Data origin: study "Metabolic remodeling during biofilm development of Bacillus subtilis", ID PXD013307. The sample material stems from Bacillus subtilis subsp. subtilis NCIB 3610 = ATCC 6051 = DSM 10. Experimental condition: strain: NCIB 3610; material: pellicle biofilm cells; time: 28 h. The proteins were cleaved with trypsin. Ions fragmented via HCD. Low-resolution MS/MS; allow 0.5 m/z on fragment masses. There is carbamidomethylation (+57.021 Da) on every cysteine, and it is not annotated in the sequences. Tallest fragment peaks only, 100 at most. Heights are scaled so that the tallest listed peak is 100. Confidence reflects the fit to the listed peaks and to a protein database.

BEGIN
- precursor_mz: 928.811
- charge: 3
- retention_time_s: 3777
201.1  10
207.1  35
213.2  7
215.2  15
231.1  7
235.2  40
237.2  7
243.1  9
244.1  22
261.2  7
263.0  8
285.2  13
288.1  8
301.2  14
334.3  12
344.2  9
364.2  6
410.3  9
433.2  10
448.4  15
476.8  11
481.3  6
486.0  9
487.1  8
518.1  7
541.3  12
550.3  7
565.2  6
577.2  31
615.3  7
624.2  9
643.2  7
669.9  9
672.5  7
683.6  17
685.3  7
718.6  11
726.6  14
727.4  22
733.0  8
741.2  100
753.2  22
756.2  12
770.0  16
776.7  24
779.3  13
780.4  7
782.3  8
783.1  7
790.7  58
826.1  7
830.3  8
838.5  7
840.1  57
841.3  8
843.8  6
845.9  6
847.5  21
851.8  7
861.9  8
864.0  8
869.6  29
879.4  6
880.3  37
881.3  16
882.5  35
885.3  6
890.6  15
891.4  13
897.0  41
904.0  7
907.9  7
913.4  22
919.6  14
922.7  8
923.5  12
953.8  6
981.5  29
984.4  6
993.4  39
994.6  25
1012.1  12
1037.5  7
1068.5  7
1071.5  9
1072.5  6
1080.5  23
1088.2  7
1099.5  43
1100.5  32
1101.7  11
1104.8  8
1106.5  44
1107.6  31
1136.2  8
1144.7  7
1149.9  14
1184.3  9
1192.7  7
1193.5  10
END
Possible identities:
1) DLREELITEFPHVVLLTSDESWR 99%
Modifications: none
Chemical formula: C125H194N32O40
Explained intensity: 41%
Backbone bonds with an ion: 13 of 22
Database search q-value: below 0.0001
Species: Bacillus subtilis
Observed mass: 2783.411 Da
Order taken from the database: D1-E4, L6-T8, S18-D19, E20-R23
Peak annotations: [(577.2, "y4"), (779.3, "y6"), (880.3, "y7"), (993.4, "y8"), (1106.5, "y9"), (770.0, "y13^2"), (907.9, "y15^2"), (1136.2, "y19^2"), (643.2, "b5"), (486.0, "b8^2"), (1099.5, "b9"), (550.3, "b9^2"), (672.5, "b11^2"), (741.2, "b12^2"), (790.7, "b13^2"), (840.1, "b14^2"), (1104.8, "b19^2"), (344.2, "y2-17"), (201.1, "a2"), (1071.5, "y18^2 or a9"), (922.7, "parent-18^3"), (780.4, "y6 13C"), (881.3, "y7 13C"), (994.6, "y8 13C"), (1100.5, "b9 13C"), (1107.6, "y9 13C")]